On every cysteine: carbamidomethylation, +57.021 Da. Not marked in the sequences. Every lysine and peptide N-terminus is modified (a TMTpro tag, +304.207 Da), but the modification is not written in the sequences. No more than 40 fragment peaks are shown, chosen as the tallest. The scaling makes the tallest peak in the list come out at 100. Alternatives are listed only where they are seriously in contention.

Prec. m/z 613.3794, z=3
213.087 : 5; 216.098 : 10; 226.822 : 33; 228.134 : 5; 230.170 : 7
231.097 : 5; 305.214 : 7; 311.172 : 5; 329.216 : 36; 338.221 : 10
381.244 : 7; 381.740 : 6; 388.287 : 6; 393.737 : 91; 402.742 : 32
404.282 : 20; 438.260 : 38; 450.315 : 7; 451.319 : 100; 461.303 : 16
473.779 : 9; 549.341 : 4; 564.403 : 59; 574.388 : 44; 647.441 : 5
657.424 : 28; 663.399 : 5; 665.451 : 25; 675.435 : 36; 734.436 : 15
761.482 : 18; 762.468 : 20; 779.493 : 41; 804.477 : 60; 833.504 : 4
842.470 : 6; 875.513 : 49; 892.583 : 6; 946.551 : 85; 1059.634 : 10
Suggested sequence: VGLTEAAINTLK [very high]
Elemental formula: C70[13C]14H146N16[15N]4O24
Calculated mass: 1837.1170 Da
Precursor error: -0.3 ppm
Share of listed intensity explained: 69%
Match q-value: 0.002
From protein: Similar to cell wall-associated protein wapA (Bd0109, Q6MRH5)
Taxon: Bdellovibrio bacteriovorus
Neutral mass: 1837.116 Da
Order taken from the database: none
Explained peaks: 451.319 -> y_1 +K; 564.403 -> y_2 +L; 665.451 -> y_3 +T; 779.493 -> y_4 +N; 892.583 -> y_5 +I; 404.282 -> b_1 +V; 461.303 -> b_2 +G; 574.388 -> b_3 +L; 675.435 -> b_4 +T; 804.477 -> b_5 +E; 875.513 -> b_6 +A; 946.551 -> b_7 +A; 1059.634 -> b_8 +I; 647.441 -> y_3-H2O; 761.482 -> y_4-H2O; 762.468 -> y_4-NH3; 381.244 -> y_4-H2O++; 381.740 -> y_4-NH3++; 657.424 -> b_4-H2O; 213.087 -> int(TE-H2O); 216.098 -> int(NT); 228.134 -> int(IN); 231.097 -> int(TE); 305.214 -> tag ion

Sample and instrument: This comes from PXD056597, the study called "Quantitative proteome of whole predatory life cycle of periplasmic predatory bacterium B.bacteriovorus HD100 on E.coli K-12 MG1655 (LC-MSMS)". Sample from Bdellovibrio bacteriovorus HD100. Experimental condition: strain: HD100 and K-12 MG1655; material: cell pellet; genotype: wild type; medium: Ca/HEPES buffer. Proteins were proteolysed with trypsin. Instrument = Orbitrap Fusion Lumos.